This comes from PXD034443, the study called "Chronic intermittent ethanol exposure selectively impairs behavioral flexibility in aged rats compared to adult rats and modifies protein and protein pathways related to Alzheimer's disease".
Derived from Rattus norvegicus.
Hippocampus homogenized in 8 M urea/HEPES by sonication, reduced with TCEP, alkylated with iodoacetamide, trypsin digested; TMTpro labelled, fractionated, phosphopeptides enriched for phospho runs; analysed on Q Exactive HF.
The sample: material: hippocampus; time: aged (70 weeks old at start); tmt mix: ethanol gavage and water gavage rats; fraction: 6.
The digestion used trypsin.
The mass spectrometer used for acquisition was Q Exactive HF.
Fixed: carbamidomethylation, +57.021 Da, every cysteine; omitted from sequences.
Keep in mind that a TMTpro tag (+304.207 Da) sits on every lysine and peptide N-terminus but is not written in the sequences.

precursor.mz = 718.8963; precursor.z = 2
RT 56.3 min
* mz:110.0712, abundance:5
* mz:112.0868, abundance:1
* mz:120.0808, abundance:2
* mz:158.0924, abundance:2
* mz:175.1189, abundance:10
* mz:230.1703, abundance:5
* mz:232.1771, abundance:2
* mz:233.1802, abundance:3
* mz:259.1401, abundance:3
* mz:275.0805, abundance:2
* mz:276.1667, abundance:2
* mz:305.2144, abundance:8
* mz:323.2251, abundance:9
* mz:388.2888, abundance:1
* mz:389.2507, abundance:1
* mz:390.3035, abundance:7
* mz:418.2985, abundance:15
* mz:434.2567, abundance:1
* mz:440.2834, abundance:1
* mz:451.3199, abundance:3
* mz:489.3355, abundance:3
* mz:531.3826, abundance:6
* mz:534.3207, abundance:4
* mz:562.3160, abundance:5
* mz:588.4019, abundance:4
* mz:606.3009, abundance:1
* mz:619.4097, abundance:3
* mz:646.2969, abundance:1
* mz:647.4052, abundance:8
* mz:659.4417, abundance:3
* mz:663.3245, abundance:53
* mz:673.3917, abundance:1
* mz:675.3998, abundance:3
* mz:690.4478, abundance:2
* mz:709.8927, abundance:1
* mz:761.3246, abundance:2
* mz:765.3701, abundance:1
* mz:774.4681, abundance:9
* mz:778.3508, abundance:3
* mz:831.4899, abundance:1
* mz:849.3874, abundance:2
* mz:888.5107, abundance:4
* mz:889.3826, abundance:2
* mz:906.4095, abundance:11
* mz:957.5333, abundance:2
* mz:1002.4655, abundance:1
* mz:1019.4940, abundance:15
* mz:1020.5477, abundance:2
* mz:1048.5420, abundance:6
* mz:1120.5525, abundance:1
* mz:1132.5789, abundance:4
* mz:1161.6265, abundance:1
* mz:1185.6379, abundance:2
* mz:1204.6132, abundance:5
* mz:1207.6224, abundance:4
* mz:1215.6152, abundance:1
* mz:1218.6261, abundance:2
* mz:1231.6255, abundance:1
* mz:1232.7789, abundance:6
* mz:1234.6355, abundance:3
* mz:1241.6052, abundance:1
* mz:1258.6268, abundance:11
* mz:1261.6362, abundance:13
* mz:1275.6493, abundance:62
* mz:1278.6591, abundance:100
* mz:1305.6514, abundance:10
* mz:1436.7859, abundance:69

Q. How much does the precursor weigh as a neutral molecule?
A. Using (m/z − 1.00728) × 2, the mass is 1435.778 Da.

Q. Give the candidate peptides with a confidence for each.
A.
* LLGADGGCITR [confident, 99%]

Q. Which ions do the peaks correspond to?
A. 1436.7859 is precursor; 663.3245 is y6; 418.2985 is b1; 1019.4940 is y10; 906.4095 is y9; 175.1189 is y1; 774.4681 is b5; 305.2144 is tag ion; 390.3035 is a1; 1048.5420 is b8; 531.3826 is b2; 888.5107 is b7; 588.4019 is b3; 259.1401 is y2-NH3; 659.4417 is b4; 778.3508 is y7; 275.0805 is int(GGC); 276.1667 is y2; 849.3874 is y8; 158.0924 is y1-NH3; 1020.5477 is a8; 761.3246 is y7-NH3; 889.3826 is y9-NH3; 709.8927 is precursor-H2O++; 1002.4655 is y10-NH3; 646.2969 is y6-NH3; 831.4899 is b6; 389.2507 is y3; 1161.6265 is b9; 112.0868 is Imm-R-NH3; 606.3009 is y5

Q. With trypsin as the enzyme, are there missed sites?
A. None were missed.

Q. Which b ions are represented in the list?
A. b1, b2, b3, b4, b5, b6, b7, b8 and b9.